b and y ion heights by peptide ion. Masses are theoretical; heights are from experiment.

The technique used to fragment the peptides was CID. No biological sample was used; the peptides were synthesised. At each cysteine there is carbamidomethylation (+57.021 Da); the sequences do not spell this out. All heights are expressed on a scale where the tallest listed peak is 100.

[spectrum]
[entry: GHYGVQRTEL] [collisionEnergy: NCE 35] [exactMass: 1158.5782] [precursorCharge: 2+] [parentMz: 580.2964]
195.09 (32.0%)(b2) 358.15 (30.0%)(b3) 362.19 (2.0%)(y3) 399.70 (3.0%)(b7++) 415.17 (6.0%)(b4) 450.23 (5.0%)(b8++)
483.26 (4.0%)(y8++) 514.24 (81.0%)(b5) 518.29 (12.0%)(y4) 551.79 (7.0%)(y9++) 642.30 (9.0%)(b6) 646.35 (27.0%)(y5)
745.42 (12.0%)(y6) 798.40 (6.0%)(b7) 802.44 (75.0%)(y7) 899.45 (4.0%)(b8) 965.51 (100.0%)(y8) 1028.49 (1.0%)(b9)

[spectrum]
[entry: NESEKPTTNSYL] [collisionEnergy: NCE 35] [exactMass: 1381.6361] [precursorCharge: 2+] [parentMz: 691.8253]
244.09 (9.0%)(b2) 295.17 (14.0%)(y2) 331.12 (2.0%)(b3) 382.20 (3.0%)(y3) 460.17 (16.0%)(b4) 462.25 (2.0%)(y8++)
496.24 (7.0%)(y4) 501.23 (3.0%)(b9++) 526.77 (5.0%)(y9++) 544.75 (20.0%)(b10++) 570.28 (1.0%)(y10++) 588.26 (16.0%)(b5)
597.29 (7.0%)(y5) 626.28 (100.0%)(b11++) 634.80 (18.0%)(y11++) 786.36 (7.0%)(b7) 795.39 (27.0%)(y7) 887.41 (8.0%)(b8)
923.48 (16.0%)(y8) 1001.45 (16.0%)(b9) 1052.53 (7.0%)(y9) 1088.49 (32.0%)(b10) 1139.56 (22.0%)(y10) 1251.55 (4.0%)(b11)

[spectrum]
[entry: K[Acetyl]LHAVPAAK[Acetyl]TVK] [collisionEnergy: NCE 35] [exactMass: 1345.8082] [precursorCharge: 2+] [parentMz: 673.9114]
246.18 (2.0%)(y2) 284.20 (5.0%)(b2) 347.23 (3.0%)(y3) 421.26 (17.0%)(b3) 428.27 (3.0%)(y8++) 492.29 (19.0%)(b4)
500.80 (4.0%)(b9++) 517.33 (3.0%)(y4) 532.32 (72.0%)(y10++) 551.32 (5.0%)(b10++) 588.37 (4.0%)(y5) 588.86 (2.0%)(y11++)
591.36 (59.0%)(b5) 600.86 (1.0%)(b11++) 659.41 (2.0%)(y6) 756.46 (100.0%)(y7) 759.45 (3.0%)(b7) 830.49 (4.0%)(b8)
855.53 (37.0%)(y8) 926.57 (35.0%)(y9) 1000.59 (6.0%)(b9) 1063.63 (18.0%)(y10) 1101.64 (3.0%)(b10) 1200.71 (4.0%)(b11)

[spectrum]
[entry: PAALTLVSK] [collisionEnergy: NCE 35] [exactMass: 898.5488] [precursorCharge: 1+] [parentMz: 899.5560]
333.21 (4.4%)(y3) 353.22 (25.6%)(b4) 446.30 (14.4%)(y4) 454.27 (31.1%)(b5) 547.34 (24.4%)(y5) 567.35 (100.0%)(b6)
660.43 (13.3%)(y6) 666.42 (74.5%)(b7) 731.47 (17.8%)(y7) 753.45 (23.3%)(b8) 802.50 (2.2%)(y8)

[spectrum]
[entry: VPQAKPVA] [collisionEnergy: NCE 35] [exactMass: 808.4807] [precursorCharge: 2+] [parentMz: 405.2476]
197.13 (4.0%)(b2) 286.18 (1.0%)(y3) 307.19 (4.0%)(y6++) 311.19 (1.0%)(b6++) 325.19 (2.0%)(b3) 355.71 (100.0%)(y7++)
360.72 (12.0%)(b7++) 396.22 (8.0%)(b4) 485.31 (5.0%)(y5) 524.32 (2.0%)(b5) 613.37 (10.0%)(y6) 710.42 (2.0%)(y7)
720.44 (1.0%)(b7)

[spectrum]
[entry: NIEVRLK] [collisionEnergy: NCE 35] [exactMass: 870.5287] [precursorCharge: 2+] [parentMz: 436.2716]
147.11 (1.0%)(y1) 228.13 (19.0%)(b2) 260.20 (2.0%)(y2) 322.71 (4.0%)(y5++) 357.18 (8.0%)(b3) 363.22 (1.0%)(b6++)
379.25 (17.0%)(y6++) 416.30 (6.0%)(y3) 515.37 (21.0%)(y4) 612.35 (3.0%)(b5) 644.41 (100.0%)(y5) 725.43 (6.0%)(b6)

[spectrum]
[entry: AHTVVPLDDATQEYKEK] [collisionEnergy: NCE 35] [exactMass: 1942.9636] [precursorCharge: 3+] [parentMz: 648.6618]
209.10 (17.9%)(b2) 310.15 (5.1%)(b3) 404.25 (3.8%)(y3) 463.23 (2.6%)(y7++) 498.75 (12.8%)(y8++) 508.29 (5.1%)(b5)
556.27 (9.0%)(y9++) 567.31 (5.1%)(y4) 613.78 (3.8%)(y10++) 624.81 (10.3%)(b12++) 689.34 (2.6%)(b13++) 696.36 (5.1%)(y5)
718.85 (39.7%)(y12++) 768.38 (15.4%)(y13++) 817.92 (55.1%)(y14++) 824.41 (2.6%)(y6) 868.44 (100.0%)(y15++) 899.44 (6.4%)(b16++)
925.46 (5.1%)(y7) 948.48 (2.6%)(b9) 996.50 (2.6%)(y8) 1111.53 (1.3%)(y9) 1226.55 (1.3%)(y10) 1436.69 (1.3%)(y12)

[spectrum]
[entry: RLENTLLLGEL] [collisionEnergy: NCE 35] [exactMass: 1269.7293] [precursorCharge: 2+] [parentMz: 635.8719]
261.14 (4.0%)(y2) 318.17 (14.0%)(y3) 399.24 (2.0%)(b3) 420.75 (7.0%)(b7++) 431.25 (17.0%)(y4) 477.29 (23.0%)(b8++)
505.80 (21.0%)(b9++) 513.28 (5.0%)(b4) 544.33 (17.0%)(y5) 570.32 (100.0%)(b10++) 614.33 (46.0%)(b5) 657.42 (4.0%)(y6)
727.41 (21.0%)(b6) 758.47 (4.0%)(y7) 840.49 (48.0%)(b7) 953.58 (58.0%)(b8) 1001.55 (2.0%)(y9) 1010.60 (15.0%)(b9)
1139.64 (5.0%)(b10)

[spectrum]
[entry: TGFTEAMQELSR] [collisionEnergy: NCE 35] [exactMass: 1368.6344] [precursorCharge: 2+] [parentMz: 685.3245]
262.15 (36.7%)(y2) 306.14 (13.3%)(b3) 375.24 (26.7%)(y3) 407.19 (10.0%)(b4) 504.28 (50.0%)(y4) 532.76 (6.7%)(y9++)
536.24 (20.0%)(b5) 606.29 (36.7%)(y10++) 607.27 (26.7%)(b6) 632.34 (53.3%)(y5) 634.80 (10.0%)(y11++) 738.31 (20.0%)(b7)
763.38 (86.7%)(y6) 834.41 (100.0%)(y7) 866.37 (26.7%)(b8) 963.46 (53.3%)(y8) 995.41 (20.0%)(b9) 1064.50 (66.7%)(y9)
1108.50 (46.7%)(b10) 1195.53 (13.3%)(b11)

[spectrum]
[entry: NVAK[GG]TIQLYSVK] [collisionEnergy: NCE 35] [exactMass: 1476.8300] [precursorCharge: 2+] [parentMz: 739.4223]
214.12 (3.0%)(b2) 246.18 (2.0%)(y2) 285.16 (6.0%)(b3) 333.21 (16.0%)(y3) 496.28 (17.0%)(y4) 527.29 (11.0%)(b4)
597.35 (18.0%)(y9++) 609.36 (17.0%)(y5) 628.34 (5.0%)(b5) 632.87 (100.0%)(y10++) 682.40 (40.0%)(y11++) 850.50 (24.0%)(y7)
869.48 (6.0%)(b7) 951.55 (72.0%)(y8) 982.57 (9.0%)(b8) 1145.63 (13.0%)(b9) 1193.69 (20.0%)(y9) 1232.66 (2.0%)(b10)
1264.73 (21.0%)(y10) 1331.73 (6.0%)(b11)

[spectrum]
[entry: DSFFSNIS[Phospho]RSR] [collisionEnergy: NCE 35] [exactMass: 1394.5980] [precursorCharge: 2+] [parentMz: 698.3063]
262.15 (2.0%)(y2) 350.13 (1.0%)(b3) 406.69 (1.0%)(y6++) 418.25 (5.0%)(y3) 450.21 (4.0%)(y7++) 523.74 (7.0%)(y8++)
567.73 (2.0%)(b9++) 584.24 (3.0%)(b5) 585.25 (6.0%)(y4) 597.28 (9.0%)(y9++) 640.79 (100.0%)(y10++) 811.36 (2.0%)(b7)
812.38 (4.0%)(y6) 899.41 (3.0%)(y7) 1046.48 (2.0%)(y8) 1134.46 (2.0%)(b9) 1221.49 (1.0%)(b10)

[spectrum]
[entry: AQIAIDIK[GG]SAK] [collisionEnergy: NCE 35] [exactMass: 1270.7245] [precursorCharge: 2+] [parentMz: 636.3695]
200.10 (35.0%)(b2) 218.15 (2.0%)(y2) 305.18 (21.0%)(y3) 313.19 (32.0%)(b3) 384.22 (29.0%)(b4) 444.76 (4.0%)(y7++)
480.28 (10.0%)(y8++) 484.28 (1.0%)(b8++) 497.31 (23.0%)(b5) 527.80 (2.0%)(b9++) 536.82 (43.0%)(y9++) 547.32 (27.0%)(y4)
563.32 (2.0%)(b10++) 600.85 (5.0%)(y10++) 612.34 (19.0%)(b6) 660.40 (22.0%)(y5) 725.42 (12.0%)(b7) 775.43 (79.0%)(y6)
888.51 (71.0%)(y7) 959.55 (100.0%)(y8) 967.56 (19.0%)(b8) 1054.59 (6.0%)(b9) 1072.64 (64.0%)(y9) 1125.63 (9.0%)(b10)

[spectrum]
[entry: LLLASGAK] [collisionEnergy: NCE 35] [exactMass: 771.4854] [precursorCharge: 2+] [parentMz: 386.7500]
227.18 (43.0%)(b2) 273.67 (1.0%)(y6++) 340.26 (5.0%)(b3) 362.20 (3.0%)(y4) 411.30 (1.0%)(b4) 433.24 (14.0%)(y5)
546.32 (100.0%)(y6) 659.41 (4.0%)(y7)

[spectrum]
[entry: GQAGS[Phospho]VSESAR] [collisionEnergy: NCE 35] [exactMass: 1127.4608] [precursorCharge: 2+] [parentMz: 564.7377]
175.12 (6.0%)(y1) 186.09 (30.0%)(b2) 246.16 (5.0%)(y2) 257.12 (21.0%)(b3) 314.15 (6.0%)(b4) 333.19 (30.0%)(y3)
408.17 (8.0%)(y7++) 462.23 (22.0%)(y4) 472.20 (31.0%)(y9++) 481.14 (3.0%)(b5) 536.23 (8.0%)(y10++) 549.26 (100.0%)(y5)
648.33 (17.0%)(y6) 667.24 (2.0%)(b7) 796.29 (2.0%)(b8) 815.33 (15.0%)(y7) 872.35 (35.0%)(y8) 883.32 (1.0%)(b9)
943.39 (67.0%)(y9) 954.36 (5.0%)(b10)